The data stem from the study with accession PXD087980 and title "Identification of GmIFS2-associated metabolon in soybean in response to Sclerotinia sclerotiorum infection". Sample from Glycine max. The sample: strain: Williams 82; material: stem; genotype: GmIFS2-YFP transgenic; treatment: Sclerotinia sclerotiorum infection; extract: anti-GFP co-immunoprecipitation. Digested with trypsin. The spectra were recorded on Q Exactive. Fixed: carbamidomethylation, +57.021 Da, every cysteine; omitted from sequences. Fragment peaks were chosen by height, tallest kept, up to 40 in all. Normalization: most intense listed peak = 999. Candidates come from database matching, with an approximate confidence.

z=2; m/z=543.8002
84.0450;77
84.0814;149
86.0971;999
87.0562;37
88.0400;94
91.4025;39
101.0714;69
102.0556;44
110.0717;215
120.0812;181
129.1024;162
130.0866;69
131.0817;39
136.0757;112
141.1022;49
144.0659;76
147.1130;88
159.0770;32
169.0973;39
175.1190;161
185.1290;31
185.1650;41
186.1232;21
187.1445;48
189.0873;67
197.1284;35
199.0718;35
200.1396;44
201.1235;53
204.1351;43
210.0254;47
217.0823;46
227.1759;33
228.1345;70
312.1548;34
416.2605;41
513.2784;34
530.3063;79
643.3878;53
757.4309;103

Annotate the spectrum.
y1 (175.1190), y4 (416.2605), y5 (530.3063), y6 (643.3878), y7 (757.4309), b2 (217.0823), y5-NH3 (513.2784), b2-H2O (199.0718), b3-H2O (312.1548), a1 (88.0400), a2 (189.0873), int(LA) (185.1290), int(IN-CO) (200.1396), int(IN) (228.1345), immonium L/I (86.0971), immonium N (87.0562)

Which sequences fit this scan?
DTININGLAR, probability 99%